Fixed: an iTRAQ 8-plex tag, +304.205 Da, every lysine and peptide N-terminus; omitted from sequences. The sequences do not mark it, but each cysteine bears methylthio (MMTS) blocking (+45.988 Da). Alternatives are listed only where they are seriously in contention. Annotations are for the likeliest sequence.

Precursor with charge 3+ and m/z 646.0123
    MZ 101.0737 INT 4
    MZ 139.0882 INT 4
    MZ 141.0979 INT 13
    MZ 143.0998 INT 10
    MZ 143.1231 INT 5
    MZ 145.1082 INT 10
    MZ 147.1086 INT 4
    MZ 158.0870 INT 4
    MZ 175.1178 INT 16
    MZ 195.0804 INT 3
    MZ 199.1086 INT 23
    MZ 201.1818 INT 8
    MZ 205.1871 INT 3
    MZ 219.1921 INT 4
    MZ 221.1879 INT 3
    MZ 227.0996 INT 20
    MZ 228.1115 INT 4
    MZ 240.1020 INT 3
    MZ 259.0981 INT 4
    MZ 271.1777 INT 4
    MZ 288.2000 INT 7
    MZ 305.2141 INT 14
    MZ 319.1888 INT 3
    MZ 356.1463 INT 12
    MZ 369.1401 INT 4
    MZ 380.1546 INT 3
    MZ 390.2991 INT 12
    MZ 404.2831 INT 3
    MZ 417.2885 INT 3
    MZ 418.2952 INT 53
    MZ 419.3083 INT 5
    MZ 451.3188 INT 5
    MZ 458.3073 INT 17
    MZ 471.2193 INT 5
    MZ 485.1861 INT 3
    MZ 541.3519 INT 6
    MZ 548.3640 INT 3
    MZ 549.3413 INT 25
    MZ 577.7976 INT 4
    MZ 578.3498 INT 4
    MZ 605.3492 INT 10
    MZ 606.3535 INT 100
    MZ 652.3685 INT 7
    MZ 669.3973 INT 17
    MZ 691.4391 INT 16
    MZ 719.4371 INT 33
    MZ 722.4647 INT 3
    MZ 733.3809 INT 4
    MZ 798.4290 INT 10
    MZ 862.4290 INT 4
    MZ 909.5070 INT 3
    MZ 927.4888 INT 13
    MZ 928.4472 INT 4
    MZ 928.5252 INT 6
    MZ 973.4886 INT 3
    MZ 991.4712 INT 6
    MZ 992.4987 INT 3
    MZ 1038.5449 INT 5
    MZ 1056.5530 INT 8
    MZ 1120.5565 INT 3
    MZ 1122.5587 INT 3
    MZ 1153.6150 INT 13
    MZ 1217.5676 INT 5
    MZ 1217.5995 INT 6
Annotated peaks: {"y_1 +R": 175.1178, "y_2 +L": 288.2000, "y_4 +GL": 458.3073, "y_5 +M(ox)": 605.3492, "y_7 +EQ": 862.4290, "y_8 +E": 991.4712, "y_10 +PE": 1217.5676, "b_1 +I": 418.2952, "b_2 +M": 549.3413, "b_3 +G": 606.3535, "b_4 +I": 719.4371, "y_2-17": 271.1777, "y_6-64": 669.3973, "y_8-18": 973.4886, "b_7-18": 1056.5530, "a_1": 390.2991, "a_3": 578.3498, "a_4": 691.4391, "internal-PE": 227.0996, "internal-PEEE": 485.1861}
Candidate sequences:
  IMGIPEEEQM(ox)GLLR (0.99)
Modified residues: oxidation on M10
Molecular formula: C76[13C]7H142N21[15N]O26S2
Monoisotopic mass: 1935.0112 Da
Precursor error: +2.0 ppm
Bonds covered: 10 of 13
Organism: Homo sapiens
Residues whose order the peaks leave open: P5-E6, E8-Q9, G11-L12

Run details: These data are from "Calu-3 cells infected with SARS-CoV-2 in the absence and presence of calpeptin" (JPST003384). The analysed material came from Homo sapiens. Recorded for this sample: strain: Calu-3; material: cells. Digest: trypsin. The peptides were measured on TripleTOF 5600.